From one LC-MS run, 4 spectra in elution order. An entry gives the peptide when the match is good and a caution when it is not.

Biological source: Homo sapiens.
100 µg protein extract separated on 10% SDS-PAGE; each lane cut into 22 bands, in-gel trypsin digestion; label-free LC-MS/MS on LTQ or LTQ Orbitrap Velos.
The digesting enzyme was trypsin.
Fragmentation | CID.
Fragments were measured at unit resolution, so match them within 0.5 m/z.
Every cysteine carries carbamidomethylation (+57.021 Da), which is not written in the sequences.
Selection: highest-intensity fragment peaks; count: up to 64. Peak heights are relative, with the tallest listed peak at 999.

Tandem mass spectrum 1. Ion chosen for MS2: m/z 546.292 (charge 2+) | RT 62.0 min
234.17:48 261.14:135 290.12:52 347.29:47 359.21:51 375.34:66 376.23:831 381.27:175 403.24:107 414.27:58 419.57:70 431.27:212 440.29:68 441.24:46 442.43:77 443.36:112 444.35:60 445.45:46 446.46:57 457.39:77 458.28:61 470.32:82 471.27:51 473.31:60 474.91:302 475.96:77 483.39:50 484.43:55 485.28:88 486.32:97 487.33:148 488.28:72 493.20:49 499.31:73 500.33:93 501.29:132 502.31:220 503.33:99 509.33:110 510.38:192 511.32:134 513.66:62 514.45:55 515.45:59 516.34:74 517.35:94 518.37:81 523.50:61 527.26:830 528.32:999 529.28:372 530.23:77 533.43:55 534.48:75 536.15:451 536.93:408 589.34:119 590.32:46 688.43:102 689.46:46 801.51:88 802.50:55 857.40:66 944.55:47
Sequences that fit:
* AAM(ox)IVN(deam)QLSK (weak, 50%)
* AAM(ox)IVNQ(deam)LSK (very weak, 35%)
* AAM(ox)IVNQLSK via the M+1 peak (very weak, 10%)
Fragment annotation (best match): 234.17 -> y(2), 290.12 -> b(3), 347.29 -> y(3), 375.34 -> a(4), 403.24 -> b(4), 457.39 -> y(4)-H2O, 484.43 -> b(5)-H2O, 502.31 -> b(5), 503.33 -> b(5) isotope, 589.34 -> a(6)

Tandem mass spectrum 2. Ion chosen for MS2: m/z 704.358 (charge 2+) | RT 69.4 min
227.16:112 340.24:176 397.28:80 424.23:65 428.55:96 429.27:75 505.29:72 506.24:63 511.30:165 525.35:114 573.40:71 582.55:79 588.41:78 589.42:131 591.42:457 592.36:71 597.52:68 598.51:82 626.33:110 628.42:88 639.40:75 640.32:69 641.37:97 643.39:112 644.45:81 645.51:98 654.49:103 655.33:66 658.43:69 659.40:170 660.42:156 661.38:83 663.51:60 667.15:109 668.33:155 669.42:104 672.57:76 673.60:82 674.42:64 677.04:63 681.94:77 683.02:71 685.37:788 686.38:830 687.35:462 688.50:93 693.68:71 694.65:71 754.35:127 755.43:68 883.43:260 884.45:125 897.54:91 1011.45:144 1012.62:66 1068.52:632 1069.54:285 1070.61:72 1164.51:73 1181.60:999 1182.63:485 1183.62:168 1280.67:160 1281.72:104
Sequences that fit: none found

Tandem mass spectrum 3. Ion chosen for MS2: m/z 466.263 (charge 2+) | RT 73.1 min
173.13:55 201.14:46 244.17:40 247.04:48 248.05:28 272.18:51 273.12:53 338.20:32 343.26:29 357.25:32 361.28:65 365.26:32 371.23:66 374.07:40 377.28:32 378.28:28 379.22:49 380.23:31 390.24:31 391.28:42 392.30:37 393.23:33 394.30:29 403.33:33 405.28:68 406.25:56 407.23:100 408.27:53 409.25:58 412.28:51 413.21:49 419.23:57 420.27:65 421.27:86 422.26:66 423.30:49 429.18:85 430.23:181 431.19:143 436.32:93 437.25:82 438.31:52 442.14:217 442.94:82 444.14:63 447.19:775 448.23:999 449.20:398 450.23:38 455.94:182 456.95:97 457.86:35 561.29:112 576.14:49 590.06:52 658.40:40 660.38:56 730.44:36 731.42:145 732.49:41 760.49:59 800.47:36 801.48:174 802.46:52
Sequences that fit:
* SLAVSLGER (moderate, 70%)
* SLAVLSGER (very weak, 5%)
* anything else (very weak, 25%)
The peaks leave doubt about the order of one residue pair.
Fragment annotation (best match): 173.13 -> a(2), 201.14 -> b(2), 244.17 -> a(3), 272.18 -> b(3), 361.28 -> y(3), 371.23 -> b(4), 430.23 -> a(5), 561.29 -> y(5), 660.38 -> y(6), 731.42 -> y(7), 732.49 -> y(7) isotope

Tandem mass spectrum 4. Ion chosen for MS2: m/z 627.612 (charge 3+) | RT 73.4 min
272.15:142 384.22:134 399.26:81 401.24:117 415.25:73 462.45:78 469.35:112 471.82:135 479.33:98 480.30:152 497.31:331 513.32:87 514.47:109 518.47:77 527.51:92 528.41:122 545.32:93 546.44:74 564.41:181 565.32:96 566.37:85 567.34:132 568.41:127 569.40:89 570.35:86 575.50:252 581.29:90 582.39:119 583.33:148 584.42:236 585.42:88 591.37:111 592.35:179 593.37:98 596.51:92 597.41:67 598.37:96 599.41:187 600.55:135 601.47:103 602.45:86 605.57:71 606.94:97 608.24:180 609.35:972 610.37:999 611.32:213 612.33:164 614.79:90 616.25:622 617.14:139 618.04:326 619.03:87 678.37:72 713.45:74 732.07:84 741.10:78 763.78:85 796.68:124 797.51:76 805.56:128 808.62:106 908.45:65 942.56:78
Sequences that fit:
* FDHVITN(deam)M(ox)NNNYEPR (weak, 45%)
* FDHVITNM(ox)N(deam)NNYEPR (weak, 40%)
* FDHVITNM(ox)NN(deam)NYEPR (very weak, 10%)
The peaks do not settle the modification site.
Fragment annotation (best match): 272.15 -> y(2), 384.22 -> y(3)-NH3, 401.24 -> y(3), 518.47 -> y(8)-H2O++, 527.51 -> y(8)++, 545.32 -> b(9)++, 564.41 -> y(4), 678.37 -> y(5), 713.45 -> b(6), 805.56 -> b(13)++